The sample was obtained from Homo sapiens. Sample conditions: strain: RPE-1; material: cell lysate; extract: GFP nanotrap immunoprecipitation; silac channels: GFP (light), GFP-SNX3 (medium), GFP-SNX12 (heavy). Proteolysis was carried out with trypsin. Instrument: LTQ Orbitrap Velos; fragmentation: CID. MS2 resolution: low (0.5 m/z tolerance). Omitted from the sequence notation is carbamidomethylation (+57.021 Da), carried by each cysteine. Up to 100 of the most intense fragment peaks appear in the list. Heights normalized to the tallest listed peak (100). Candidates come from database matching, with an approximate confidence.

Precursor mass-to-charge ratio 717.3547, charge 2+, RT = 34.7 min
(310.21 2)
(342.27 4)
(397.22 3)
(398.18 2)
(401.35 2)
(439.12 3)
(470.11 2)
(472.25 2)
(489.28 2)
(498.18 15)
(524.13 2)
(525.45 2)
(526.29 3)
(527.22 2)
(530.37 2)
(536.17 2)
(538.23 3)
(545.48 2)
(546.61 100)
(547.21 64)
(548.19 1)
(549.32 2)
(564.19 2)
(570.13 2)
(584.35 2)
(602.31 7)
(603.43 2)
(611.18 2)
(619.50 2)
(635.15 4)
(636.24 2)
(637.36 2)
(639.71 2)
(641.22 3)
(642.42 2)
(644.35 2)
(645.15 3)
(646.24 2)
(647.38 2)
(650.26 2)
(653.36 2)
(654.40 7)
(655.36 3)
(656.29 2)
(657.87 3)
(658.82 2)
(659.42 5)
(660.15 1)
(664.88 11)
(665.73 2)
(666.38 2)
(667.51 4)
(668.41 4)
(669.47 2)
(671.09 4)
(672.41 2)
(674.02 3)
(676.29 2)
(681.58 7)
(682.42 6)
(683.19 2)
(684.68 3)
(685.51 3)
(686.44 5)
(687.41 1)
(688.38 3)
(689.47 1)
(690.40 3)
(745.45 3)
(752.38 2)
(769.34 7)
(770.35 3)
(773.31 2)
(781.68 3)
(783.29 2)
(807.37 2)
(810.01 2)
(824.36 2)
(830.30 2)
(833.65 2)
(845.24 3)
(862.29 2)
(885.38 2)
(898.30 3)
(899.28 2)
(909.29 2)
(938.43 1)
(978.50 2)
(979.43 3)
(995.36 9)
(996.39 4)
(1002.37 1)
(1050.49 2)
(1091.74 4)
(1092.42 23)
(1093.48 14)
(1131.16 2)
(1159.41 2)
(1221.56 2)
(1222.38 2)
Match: VLEPPEDQENQK[+8.0142]
Confidence: 99%
Modified residues: a heavy SILAC label on K12
Explained intensity: 42%
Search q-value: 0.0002
Protein's organism: Homo sapiens
Order not fixed by the main ion series: V1-E3, N10-K12
Peak identities: y(3) 397.22; y(4) 526.29; y(5) 654.40; y(6) 769.34; y(7) 898.30; y(8) 995.36; y(8)²⁺ 498.18; y(9) 1092.42; y(9)²⁺ 546.61; b(3) 342.27; b(4) 439.12; b(6)-H2O 647.38; y(5) isotope 655.36; y(6) isotope 770.35; y(8) isotope 996.39; y(9) isotope 1093.48